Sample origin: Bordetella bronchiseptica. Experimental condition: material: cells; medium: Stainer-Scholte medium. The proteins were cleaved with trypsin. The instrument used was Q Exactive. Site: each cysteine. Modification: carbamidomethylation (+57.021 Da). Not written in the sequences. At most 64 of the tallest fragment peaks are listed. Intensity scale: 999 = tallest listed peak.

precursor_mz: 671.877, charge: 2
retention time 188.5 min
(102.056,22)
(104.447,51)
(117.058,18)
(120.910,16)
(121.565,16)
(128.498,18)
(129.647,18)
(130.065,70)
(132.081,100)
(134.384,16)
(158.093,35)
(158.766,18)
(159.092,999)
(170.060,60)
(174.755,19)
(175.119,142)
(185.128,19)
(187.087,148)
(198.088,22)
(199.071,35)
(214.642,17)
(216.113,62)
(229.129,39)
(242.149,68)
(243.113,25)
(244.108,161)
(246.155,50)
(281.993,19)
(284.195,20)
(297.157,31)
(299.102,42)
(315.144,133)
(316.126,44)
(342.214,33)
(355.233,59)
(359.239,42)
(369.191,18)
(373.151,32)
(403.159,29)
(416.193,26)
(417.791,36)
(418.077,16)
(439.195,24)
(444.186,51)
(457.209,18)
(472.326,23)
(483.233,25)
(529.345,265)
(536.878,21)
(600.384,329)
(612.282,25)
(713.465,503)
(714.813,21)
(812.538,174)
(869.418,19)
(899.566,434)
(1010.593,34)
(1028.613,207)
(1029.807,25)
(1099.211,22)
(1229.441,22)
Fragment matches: y(1) +R at 175.119; y(2) +A at 246.155; y(3) +I at 359.239; y(4) +L at 472.326; y(5) +G at 529.345; y(6) +A at 600.384; y(7) +I at 713.465; y(8) +V at 812.538; y(9) +S at 899.566; y(10) +E at 1028.613; b(3) +AGW at 315.144; b(4) +E at 444.186; y(1)-17 at 158.093; y(2)-17 at 229.129; y(3)-17 at 342.214; y(10)-18 at 1010.593; b(6)-18 at 612.282; a(4) at 416.193; internal IA at 185.128; internal GW-28 at 216.113; internal IAG at 242.149; internal GW at 244.108; internal VIA at 284.195; internal IAGL at 355.233; internal GWE at 373.151; internal WES at 403.159; Imm-E at 102.056; Imm-W at 159.092
Peptide: AGWESVIAGLIAR (0.99)
Modified residues: none | Elemental formula: C61H99N17O17 | Protein match: D-amino-acid transaminase (L490_5025, A0ABR4RG62) | Position in protein: 75-87 | Protein's organism: Bordetella bronchiseptica | Neutral mass: 1341.739 Da | Order taken from the database: A1-W3